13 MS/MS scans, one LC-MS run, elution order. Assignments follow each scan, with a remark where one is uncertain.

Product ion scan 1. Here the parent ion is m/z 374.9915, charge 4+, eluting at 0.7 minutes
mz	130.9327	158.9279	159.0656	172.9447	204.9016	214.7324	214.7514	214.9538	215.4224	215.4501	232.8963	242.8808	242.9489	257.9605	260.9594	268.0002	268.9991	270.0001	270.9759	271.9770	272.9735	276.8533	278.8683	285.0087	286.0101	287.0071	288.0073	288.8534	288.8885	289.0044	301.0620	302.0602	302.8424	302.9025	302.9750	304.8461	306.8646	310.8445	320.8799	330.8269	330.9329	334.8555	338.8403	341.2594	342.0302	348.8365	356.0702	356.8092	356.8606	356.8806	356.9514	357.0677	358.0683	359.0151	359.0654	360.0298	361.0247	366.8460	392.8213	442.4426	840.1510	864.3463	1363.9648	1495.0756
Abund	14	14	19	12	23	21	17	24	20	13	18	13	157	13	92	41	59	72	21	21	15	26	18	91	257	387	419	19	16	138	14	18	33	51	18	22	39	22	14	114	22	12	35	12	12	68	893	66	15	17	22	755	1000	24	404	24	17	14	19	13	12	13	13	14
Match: unidentified

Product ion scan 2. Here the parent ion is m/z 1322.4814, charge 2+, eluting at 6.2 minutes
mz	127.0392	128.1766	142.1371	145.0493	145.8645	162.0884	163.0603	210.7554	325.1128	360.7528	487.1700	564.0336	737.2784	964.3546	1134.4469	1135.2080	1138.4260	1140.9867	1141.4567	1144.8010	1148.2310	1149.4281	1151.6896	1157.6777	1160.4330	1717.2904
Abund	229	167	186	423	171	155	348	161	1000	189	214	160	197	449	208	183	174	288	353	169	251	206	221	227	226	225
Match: unidentified

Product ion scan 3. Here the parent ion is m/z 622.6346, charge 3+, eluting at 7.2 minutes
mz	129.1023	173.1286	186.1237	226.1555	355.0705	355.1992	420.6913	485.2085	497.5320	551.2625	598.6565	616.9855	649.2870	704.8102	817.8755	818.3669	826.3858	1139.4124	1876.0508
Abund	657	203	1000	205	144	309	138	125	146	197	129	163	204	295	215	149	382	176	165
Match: no confident match

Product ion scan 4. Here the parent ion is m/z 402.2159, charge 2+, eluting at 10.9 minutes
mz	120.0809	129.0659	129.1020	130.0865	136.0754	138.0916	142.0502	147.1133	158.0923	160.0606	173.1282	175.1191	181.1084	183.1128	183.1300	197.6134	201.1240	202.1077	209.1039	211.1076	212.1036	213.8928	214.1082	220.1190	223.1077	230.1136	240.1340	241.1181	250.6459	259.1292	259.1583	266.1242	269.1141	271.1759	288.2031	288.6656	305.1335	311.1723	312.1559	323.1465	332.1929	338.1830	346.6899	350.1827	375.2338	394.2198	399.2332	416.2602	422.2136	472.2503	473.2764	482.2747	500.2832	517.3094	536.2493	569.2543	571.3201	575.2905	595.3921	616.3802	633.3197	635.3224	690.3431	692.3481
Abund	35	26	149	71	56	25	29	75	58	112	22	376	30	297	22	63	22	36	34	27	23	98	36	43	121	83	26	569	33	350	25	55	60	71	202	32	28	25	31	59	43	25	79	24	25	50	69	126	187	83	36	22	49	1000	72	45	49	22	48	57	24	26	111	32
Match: LSDAELR
Assignment confidence: toss-up
Runners-up: LGDETIR (long shot)
Peak annotations (first sequence): 175.1191 y1 | 183.1128 b2-H2O | 288.2031 y2 | 690.3431 y6 | 271.1759 y2-NH3 | 399.2332 y3-H2O | 158.0923 y1-NH3 | 173.1282 a2 | 201.1240 b2

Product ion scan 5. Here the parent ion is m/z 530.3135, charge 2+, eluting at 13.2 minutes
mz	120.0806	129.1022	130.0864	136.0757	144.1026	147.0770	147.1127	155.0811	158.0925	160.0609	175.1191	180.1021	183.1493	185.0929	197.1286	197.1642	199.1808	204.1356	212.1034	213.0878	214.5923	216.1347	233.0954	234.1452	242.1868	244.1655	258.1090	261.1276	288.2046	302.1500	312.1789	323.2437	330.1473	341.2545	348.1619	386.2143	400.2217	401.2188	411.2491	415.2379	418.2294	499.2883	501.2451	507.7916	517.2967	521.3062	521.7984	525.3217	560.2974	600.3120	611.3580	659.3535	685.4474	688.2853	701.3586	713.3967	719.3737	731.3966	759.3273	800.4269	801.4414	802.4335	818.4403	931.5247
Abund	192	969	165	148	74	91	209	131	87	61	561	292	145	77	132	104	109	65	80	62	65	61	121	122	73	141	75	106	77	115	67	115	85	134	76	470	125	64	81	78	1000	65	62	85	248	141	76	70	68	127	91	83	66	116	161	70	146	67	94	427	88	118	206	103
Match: no peptide assigned

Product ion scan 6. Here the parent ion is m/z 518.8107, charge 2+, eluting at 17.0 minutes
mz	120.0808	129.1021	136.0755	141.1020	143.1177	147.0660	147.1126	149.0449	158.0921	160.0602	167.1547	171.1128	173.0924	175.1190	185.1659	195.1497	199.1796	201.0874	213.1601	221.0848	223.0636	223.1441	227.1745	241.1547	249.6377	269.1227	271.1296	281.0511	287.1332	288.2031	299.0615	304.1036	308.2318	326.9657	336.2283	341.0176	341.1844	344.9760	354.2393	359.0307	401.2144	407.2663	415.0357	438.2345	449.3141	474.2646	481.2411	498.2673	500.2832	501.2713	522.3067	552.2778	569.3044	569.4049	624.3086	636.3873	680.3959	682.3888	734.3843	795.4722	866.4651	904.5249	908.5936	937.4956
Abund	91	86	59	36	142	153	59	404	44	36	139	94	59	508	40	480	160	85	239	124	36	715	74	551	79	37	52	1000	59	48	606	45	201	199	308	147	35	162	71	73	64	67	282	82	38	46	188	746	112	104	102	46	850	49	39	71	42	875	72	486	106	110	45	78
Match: unassigned

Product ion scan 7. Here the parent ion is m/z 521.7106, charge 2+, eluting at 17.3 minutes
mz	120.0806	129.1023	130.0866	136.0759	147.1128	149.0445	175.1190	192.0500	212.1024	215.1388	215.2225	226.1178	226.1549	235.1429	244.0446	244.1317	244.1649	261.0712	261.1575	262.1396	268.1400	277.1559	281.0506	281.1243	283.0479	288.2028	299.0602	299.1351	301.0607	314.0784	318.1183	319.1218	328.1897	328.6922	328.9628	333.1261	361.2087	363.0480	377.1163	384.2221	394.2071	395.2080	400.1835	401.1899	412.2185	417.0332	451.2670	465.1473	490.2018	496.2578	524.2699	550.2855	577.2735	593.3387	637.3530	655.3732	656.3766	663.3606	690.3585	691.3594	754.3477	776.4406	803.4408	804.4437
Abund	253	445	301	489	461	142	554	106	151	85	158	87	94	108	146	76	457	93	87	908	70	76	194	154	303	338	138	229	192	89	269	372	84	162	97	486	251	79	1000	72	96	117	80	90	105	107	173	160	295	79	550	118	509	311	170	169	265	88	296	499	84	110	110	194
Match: unidentified

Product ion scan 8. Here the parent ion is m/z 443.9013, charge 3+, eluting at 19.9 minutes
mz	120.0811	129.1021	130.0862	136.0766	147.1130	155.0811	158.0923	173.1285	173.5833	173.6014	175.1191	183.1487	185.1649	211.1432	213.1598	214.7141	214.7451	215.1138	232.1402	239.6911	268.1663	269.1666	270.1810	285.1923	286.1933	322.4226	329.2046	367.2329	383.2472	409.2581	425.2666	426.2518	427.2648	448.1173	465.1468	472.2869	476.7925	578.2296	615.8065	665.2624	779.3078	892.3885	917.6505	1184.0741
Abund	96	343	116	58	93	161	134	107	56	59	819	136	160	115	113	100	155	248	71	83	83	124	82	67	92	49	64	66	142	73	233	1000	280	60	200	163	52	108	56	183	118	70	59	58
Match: no reliable match

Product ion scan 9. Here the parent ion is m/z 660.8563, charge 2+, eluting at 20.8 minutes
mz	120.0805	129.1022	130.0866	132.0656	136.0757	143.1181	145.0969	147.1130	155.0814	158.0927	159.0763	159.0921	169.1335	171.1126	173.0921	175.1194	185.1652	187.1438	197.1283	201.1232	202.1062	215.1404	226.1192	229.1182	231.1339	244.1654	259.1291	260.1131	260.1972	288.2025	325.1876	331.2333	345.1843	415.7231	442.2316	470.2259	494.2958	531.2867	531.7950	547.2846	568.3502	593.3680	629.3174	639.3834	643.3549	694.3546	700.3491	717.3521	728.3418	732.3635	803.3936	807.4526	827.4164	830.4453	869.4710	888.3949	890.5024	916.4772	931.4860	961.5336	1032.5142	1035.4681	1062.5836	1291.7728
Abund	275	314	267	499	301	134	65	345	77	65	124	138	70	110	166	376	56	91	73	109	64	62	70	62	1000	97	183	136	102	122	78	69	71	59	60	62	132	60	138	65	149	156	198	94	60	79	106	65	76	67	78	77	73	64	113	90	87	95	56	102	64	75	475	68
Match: no peptide assigned

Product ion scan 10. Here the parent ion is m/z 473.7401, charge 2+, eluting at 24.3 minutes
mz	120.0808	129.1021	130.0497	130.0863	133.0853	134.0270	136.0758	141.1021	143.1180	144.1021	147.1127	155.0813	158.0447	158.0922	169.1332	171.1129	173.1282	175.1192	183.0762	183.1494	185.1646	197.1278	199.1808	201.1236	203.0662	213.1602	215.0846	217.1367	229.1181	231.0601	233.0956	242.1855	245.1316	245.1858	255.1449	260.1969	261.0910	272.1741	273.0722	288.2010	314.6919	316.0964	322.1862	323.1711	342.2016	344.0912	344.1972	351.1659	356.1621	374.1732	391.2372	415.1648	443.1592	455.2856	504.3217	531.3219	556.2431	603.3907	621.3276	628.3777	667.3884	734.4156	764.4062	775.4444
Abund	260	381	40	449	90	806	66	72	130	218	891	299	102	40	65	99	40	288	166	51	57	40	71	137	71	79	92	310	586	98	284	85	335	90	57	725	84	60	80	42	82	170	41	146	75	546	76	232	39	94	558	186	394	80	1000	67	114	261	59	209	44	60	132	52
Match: [-17.0265]-QAC[+58.0055]VLMIK
Assignment confidence: very likely
Protein match: Myosin-9 (Myh9, Q8VDD5); Position in protein: 738-745; Taxon: Mus musculus
Peak annotations: 504.3217 y4 | 147.1127 y1 | 260.1969 y2 | 391.2372 y3 | 344.0912 b3 | 130.0863 y1-NH3 | 443.1592 b4 | 129.1021 y1-H2O | 245.1316 internal LM | 217.1367 internal LM-CO | 155.0813 a2 | 233.0956 internal C[+58.0055]V-CO | 603.3907 y5 | 415.1648 a4 | 316.0964 a3 | 183.0762 b2 | 764.4062 y6 | 556.2431 b5 | 374.1732 internal C[+58.0055]VL | 242.1855 y2-H2O | 261.0910 internal C[+58.0055]V | 213.1602 internal VL | 344.1972 internal VLM | 185.1646 internal VL-CO

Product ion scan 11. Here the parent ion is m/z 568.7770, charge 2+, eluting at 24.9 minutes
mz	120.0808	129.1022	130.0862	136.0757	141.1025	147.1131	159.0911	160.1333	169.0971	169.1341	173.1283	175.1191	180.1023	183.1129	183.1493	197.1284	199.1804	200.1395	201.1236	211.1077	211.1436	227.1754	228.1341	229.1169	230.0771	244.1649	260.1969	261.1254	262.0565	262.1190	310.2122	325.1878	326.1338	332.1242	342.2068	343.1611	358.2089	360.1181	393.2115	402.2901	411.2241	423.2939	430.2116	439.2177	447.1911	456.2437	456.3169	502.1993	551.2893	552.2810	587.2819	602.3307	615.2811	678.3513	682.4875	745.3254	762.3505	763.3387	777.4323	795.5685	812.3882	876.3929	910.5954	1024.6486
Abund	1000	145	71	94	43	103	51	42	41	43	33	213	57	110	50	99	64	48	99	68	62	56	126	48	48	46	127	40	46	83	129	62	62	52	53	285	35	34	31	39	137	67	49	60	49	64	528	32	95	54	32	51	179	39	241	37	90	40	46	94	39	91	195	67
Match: no reliable match

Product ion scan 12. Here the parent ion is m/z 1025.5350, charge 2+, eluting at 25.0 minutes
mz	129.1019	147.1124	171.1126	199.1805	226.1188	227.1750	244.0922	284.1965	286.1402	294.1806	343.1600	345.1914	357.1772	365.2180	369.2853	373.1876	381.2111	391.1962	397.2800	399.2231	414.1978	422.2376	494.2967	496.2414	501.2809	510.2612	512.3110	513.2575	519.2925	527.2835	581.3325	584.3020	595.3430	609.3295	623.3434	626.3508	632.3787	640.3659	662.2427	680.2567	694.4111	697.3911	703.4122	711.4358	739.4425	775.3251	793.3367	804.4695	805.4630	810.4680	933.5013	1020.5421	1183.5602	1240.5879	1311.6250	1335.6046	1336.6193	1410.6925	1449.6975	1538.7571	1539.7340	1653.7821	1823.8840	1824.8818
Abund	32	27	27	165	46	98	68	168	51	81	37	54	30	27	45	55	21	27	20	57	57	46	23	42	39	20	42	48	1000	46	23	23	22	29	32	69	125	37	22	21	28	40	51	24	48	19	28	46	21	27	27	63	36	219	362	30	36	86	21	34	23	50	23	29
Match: unidentified

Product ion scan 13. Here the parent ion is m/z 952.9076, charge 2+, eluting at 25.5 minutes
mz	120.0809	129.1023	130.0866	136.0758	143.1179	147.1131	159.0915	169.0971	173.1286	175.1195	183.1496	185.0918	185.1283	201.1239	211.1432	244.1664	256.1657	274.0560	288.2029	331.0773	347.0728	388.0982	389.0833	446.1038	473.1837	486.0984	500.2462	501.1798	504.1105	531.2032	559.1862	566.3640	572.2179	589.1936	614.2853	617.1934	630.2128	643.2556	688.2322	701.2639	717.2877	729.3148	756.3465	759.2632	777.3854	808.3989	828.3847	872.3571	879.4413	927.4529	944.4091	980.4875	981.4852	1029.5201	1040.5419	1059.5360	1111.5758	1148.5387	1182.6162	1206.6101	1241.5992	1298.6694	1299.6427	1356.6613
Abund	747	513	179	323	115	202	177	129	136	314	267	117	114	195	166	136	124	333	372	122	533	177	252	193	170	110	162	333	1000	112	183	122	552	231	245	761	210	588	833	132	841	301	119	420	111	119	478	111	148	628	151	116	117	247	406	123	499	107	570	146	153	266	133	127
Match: not identified

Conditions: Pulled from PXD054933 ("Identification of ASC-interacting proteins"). Taxonomy: Mus musculus. Experimental condition: material: bone marrow-derived macrophages; genotype: wild type; treatment: LPS plus ATP; dose: LPS 500 ng/mL, ATP 5 mM; extract: anti-ASC immunoprecipitation. Digestion of the proteins employed trypsin. Instrument: Q Exactive HF, HCD.